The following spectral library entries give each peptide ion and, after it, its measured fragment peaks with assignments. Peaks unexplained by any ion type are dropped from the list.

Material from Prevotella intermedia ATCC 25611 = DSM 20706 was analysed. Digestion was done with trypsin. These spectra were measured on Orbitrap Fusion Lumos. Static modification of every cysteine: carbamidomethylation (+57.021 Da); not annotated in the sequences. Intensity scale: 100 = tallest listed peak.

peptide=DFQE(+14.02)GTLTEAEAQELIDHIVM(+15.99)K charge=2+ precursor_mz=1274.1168
m=120.081 h=22 "immonium F"
m=129.102 h=36 "y1-H2O+"
m=147.113 h=21 "y1+"
m=235.108 h=72 "a2+"
m=263.103 h=61 "b2+"
m=272.124 h=24 "internal-QE(+14.02)"
m=276.134 h=28 "internal-FQ"
m=294.148 h=51 "y2+"
m=366.178 h=24 "internal-IDH"
m=391.162 h=100 "b3+"
m=393.217 h=53 "y3+"
m=534.221 h=40 "b4+"
m=579.363 h=43 "y5-CH4SO+"
m=643.361 h=86 "y5+"
m=674.278 h=35 "b6-H2O+"
m=692.290 h=30 "b6+"
m=694.388 h=33 "y6-CH4SO+"
m=740.383 h=42 "y6-H2O+"
m=758.393 h=75 "y6+"
m=787.363 h=39 "b7-H2O+"
m=984.555 h=29 "y8+"
m=1113.599 h=21 "y9+"
m=1248.700 h=36 "y11-CH4SO+"
m=1312.687 h=35 "y11+"
m=1377.732 h=31 "y12-CH4SO+"
m=1441.737 h=30 "y12+"
m=1448.772 h=53 "y13-CH4SO+"
m=1512.777 h=50 "y13+"
m=1577.815 h=34 "y14-CH4SO+"
m=1641.818 h=39 "y14+"
m=1678.864 h=54 "y15-CH4SO+"
m=1742.861 h=50 "y15+"
m=1791.951 h=26 "y16-CH4SO+"
m=1855.948 h=27 "y16+"
m=1893.010 h=20 "y17-CH4SO+"
Certainty: 90%

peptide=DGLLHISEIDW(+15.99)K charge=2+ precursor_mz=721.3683
m=102.055 h=5 "immonium E"
m=110.071 h=46 "immonium H"
m=129.102 h=44 "y1-H2O+"
m=130.086 h=23 "y1-NH3+"
m=147.113 h=43 "y1+"
m=201.124 h=5 "internal-IS"
m=217.082 h=7 "internal-SE"
m=223.155 h=26 "internal-LH-CO"
m=229.118 h=5 "internal-ID"
m=251.150 h=34 "internal-LH"
m=258.145 h=15 "a3+"
m=286.140 h=46 "b3+"
m=318.109 h=8 "internal-DW(+15.99)"
m=331.177 h=100 "y2-H2O+"
m=349.188 h=34 "y2+"
m=364.234 h=8 "internal-LLH"
m=421.255 h=9 "internal-GLLH"
m=445.193 h=6 "internal-SEID"
m=446.203 h=7 "y3-H2O+"
m=464.215 h=14 "y3+"
m=467.227 h=9 "internal-HISE"
m=508.289 h=25 "a5+"
m=522.262 h=25 "y8++"
m=536.284 h=61 "b5+"
m=577.298 h=7 "y4+"
m=578.803 h=8 "y9++"
m=621.370 h=9 "a6+"
m=649.368 h=36 "b6+"
m=706.340 h=6 "y5+"
m=736.403 h=8 "b7+"
m=793.374 h=32 "y6+"
m=847.429 h=11 "b8-H2O+"
m=865.443 h=15 "b8+"
m=906.458 h=27 "y7+"
m=978.528 h=11 "b9+"
m=1043.516 h=27 "y8+"
m=1093.553 h=31 "b10+"
Certainty: 90%

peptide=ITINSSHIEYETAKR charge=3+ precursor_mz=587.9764
m=110.071 h=9 "immonium H"
m=136.075 h=22 "immonium Y"
m=175.119 h=20 "y1+"
m=187.144 h=72 "a2+"
m=197.128 h=11 "b2-H2O+"
m=215.139 h=39 "b2+"
m=225.098 h=5 "internal-SH"
m=228.134 h=6 "internal-IN"
m=303.213 h=4 "y2+"
m=310.212 h=5 "b3-H2O+"
m=312.130 h=4 "internal-SSH"
m=329.182 h=4 "internal-TIN"
m=374.251 h=5 "y3+"
m=426.173 h=9 "internal-NSSH"
m=475.298 h=15 "y4+"
m=573.799 h=30 "y9++"
m=604.341 h=17 "y5+"
m=617.314 h=15 "y10++"
m=651.824 h=5 "y11-H2O++"
m=660.830 h=35 "y11++"
m=708.847 h=10 "y12-H2O++"
m=709.341 h=25 "y12-NH3++"
m=717.852 h=82 "y12++"
m=753.388 h=8 "b7+"
m=765.387 h=9 "y13-H2O++"
m=765.883 h=14 "y13-NH3++"
m=767.404 h=31 "y6+"
m=774.394 h=93 "y13++"
m=815.912 h=11 "y14-H2O++"
m=816.409 h=14 "y14-NH3++"
m=824.917 h=100 "y14++"
m=878.435 h=6 "y7-H2O+"
m=896.443 h=72 "y7+"
m=1009.529 h=52 "y8+"
m=1146.588 h=21 "y9+"
m=1233.619 h=8 "y10+"
m=1320.650 h=10 "y11+"
m=1434.691 h=7 "y12+"
Certainty: 99%